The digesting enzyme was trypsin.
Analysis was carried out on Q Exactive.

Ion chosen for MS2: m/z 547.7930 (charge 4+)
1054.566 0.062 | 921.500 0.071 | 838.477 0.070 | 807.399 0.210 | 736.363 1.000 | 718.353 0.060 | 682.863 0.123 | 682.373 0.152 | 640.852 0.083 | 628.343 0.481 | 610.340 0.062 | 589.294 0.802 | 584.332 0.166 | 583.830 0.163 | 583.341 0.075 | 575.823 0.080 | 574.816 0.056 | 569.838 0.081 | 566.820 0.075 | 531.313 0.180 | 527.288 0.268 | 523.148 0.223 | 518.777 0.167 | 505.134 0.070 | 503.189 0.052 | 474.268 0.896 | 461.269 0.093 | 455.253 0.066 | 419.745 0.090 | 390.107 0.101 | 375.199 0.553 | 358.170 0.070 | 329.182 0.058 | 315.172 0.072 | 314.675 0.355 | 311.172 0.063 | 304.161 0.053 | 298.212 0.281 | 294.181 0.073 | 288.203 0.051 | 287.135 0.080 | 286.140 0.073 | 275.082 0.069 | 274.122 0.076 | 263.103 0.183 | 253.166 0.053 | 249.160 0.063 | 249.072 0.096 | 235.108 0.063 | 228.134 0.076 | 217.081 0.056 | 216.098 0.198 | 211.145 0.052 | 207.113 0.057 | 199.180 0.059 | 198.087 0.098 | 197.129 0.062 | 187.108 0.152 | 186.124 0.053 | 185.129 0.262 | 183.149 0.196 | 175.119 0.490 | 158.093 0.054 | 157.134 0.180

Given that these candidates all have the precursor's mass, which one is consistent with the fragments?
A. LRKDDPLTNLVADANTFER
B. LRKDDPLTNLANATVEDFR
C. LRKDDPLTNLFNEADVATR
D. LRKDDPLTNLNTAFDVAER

Answer: D
Ion types: b and y; matched: 8 for A, 7 for B, 7 for C and 14 for D.

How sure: 0.99
Labelled peaks: 158.093 (y1-17), 175.119 (y1), 183.149 (int PL-28), 198.087 (int TN-18), 211.145 (int PL), 216.098 (int TN), 228.134 (int NL), 235.108 (int FD-28), 253.166 (b2-17), 263.103 (int FD), 286.140 (int DVA), 287.135 (y2-17), 304.161 (y2), 311.172 (int LTN-18), 314.675 (b5^2), 329.182 (int LTN), 358.170 (y3-17), 375.199 (y3), 419.745 (b7^2), 474.268 (y4), 518.777 (b9-17^2), 527.288 (b9^2), 583.830 (b10^2), 584.332 (b10^2 M+1), 589.294 (y5), 628.343 (b5), 640.852 (b11^2), 682.373 (b12-18^2), 682.863 (b12-17^2), 718.353 (y6-18), 736.363 (y6), 807.399 (y7), 838.477 (b7)